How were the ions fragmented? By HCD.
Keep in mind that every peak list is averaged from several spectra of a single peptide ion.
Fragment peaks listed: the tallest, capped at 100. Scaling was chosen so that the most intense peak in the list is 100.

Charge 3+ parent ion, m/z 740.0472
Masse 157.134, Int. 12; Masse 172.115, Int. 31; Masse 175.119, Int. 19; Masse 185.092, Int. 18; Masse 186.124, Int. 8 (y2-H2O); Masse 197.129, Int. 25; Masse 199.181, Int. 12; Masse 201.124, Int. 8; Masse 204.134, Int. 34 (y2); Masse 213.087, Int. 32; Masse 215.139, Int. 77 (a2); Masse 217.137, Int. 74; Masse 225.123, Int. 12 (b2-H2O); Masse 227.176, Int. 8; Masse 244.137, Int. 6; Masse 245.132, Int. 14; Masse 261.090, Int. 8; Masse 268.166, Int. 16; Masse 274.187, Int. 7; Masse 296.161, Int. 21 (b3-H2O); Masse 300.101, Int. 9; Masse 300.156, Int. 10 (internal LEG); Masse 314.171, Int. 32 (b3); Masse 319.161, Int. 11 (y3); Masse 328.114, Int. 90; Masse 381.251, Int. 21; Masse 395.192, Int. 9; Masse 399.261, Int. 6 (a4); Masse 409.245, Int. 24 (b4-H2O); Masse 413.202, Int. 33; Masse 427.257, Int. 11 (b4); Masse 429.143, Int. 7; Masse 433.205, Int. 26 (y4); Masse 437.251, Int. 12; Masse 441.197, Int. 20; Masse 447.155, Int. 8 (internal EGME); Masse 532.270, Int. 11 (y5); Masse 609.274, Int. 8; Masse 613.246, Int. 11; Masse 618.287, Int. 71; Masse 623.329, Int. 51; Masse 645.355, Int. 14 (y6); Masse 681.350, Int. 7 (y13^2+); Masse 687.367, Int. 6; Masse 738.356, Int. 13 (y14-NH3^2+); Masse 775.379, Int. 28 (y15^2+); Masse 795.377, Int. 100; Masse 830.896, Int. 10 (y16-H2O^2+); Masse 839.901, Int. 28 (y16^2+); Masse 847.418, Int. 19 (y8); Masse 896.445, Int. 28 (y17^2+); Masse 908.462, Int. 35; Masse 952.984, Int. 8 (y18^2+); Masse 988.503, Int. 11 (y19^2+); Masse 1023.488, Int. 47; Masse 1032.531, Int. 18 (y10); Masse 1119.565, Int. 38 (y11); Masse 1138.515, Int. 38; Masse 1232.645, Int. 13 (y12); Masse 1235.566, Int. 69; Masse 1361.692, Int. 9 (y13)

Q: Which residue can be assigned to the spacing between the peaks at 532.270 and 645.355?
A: Gap: 113.085 | Match: leucine or isoleucine (L/I) | Residue mass: 113.084

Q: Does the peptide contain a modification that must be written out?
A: No modification to report.

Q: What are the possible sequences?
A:
1. ELALLEGMEISGKSDLVNDGK | 99%

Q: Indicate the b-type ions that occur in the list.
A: b3 and b4.

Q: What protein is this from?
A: Protein YdgA (ydgA, P77804), residues 250 to 270.